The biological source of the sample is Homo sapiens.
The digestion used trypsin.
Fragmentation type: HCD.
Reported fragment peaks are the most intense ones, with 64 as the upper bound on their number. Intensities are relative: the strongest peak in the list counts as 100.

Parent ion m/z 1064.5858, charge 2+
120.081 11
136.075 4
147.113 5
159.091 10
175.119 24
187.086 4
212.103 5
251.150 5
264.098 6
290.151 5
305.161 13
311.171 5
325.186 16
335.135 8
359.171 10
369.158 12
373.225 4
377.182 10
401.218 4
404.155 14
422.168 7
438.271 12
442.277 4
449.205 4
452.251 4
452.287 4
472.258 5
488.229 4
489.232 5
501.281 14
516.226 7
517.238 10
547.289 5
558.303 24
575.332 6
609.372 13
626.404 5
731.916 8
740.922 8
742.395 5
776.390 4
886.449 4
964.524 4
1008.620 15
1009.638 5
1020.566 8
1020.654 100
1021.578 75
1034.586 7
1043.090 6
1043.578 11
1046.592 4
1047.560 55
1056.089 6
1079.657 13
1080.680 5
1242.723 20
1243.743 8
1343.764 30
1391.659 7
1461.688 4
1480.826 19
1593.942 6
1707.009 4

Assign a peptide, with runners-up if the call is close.
(+43.01)-YGASLLHTYAGPSLLVLGPR
Conf.: 99%

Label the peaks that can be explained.
175.119 y1 | 442.277 y4 | 1008.620 y10 | 1079.657 y11 | 1242.723 y12 | 1343.764 y13 | 1480.826 y14 | 740.922 y14 2+ | 1707.009 y16 | 264.098 b2 | 335.135 b3 | 422.168 b4 | 886.449 b8 | 731.916 y14-H2O 2+ | 404.155 b4-H2O | 517.238 b5-H2O | 136.075 immonium Y